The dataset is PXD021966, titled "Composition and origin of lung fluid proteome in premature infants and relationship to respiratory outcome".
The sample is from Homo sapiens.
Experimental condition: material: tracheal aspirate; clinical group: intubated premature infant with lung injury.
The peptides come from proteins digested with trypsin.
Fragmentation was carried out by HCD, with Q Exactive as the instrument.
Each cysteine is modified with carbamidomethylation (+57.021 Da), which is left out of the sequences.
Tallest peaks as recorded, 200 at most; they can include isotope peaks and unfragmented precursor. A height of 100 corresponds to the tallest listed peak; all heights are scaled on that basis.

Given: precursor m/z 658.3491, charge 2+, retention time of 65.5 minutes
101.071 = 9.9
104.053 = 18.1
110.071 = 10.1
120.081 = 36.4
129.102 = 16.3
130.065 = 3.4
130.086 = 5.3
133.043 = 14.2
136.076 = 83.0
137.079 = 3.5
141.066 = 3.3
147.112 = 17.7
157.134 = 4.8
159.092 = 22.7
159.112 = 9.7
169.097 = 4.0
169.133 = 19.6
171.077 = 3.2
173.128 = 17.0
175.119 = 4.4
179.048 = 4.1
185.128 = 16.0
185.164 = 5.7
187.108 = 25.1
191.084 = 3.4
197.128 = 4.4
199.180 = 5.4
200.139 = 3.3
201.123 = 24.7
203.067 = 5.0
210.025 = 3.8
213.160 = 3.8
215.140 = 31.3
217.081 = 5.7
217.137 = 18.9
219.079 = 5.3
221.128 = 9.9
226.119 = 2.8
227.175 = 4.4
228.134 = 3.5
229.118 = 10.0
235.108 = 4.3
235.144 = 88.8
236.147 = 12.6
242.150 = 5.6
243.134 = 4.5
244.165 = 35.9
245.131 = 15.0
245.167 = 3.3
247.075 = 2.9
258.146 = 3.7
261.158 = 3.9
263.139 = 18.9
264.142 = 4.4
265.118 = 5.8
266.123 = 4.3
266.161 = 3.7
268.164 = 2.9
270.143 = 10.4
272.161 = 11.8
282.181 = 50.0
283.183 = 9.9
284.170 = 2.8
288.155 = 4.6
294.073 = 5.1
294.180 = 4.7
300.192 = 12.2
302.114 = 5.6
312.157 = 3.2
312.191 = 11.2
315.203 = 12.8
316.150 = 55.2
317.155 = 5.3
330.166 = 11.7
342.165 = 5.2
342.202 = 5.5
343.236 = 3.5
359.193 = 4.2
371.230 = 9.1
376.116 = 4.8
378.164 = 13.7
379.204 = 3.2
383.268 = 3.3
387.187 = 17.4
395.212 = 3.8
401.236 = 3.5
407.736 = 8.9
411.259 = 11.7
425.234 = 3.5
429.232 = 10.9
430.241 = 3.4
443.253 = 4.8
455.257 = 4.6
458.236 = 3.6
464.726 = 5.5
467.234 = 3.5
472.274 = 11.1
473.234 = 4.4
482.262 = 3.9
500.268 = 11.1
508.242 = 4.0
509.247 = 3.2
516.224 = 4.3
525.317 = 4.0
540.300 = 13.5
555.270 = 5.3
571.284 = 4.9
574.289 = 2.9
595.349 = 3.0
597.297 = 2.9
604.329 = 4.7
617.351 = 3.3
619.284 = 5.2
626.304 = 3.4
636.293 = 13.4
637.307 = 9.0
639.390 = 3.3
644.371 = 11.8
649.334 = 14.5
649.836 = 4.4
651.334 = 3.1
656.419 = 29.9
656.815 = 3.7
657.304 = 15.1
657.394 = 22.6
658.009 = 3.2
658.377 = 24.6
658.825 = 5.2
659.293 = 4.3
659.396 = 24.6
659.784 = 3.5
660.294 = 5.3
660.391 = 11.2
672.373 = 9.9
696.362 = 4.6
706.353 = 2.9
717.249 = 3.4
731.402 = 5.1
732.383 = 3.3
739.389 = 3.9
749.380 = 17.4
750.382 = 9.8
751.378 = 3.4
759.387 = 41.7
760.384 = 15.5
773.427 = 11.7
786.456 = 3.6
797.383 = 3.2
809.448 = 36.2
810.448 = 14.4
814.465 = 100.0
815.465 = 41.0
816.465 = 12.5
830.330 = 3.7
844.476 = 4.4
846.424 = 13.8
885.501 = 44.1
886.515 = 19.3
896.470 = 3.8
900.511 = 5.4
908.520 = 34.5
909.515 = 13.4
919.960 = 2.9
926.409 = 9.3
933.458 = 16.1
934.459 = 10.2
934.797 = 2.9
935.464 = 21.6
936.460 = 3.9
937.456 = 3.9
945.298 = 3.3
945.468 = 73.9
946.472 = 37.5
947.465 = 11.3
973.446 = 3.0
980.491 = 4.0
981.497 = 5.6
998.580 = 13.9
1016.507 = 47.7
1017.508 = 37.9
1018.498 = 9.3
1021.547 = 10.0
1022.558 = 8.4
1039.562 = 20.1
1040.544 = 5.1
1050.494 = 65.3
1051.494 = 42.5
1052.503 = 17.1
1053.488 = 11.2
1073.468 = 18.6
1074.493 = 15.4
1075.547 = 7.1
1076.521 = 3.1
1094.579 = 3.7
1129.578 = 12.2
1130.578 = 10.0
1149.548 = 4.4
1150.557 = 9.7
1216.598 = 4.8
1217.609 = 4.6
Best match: VSLAWDESLAPK (99%)
Theoretical neutral mass: 1314.6820 Da
Matched intensity: 23%
Bonds covered: 7 of 11
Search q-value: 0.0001
Measured neutral mass: 1314.684 Da
Fragment annotation: 147.112 is y1 | 244.165 is y2 | 315.203 is y3 | 759.387 is y7 | 945.468 is y8 | 473.234 is y8(2+) | 1016.507 is y9 | 1129.578 is y10 | 187.108 is b2 | 300.192 is b3 | 371.230 is b4 | 129.102 is y1-18 | 130.086 is y1-17 | 411.259 is y4-17 | 464.726 is y8-17(2+) | 169.097 is b2-18 | 282.181 is b3-18 | 159.112 is a2 | 343.236 is a4 | 272.161 is internal-SLA | 312.157 is internal-ESL-18 | 330.166 is internal-ESL | 458.236 is internal-SLAW | 159.092 is immonium W | 245.167 is y2+i | 283.183 is b3-18+i | 760.384 is y7+i | 946.472 is y8+i | 1017.508 is y9+i | 1130.578 is y10+i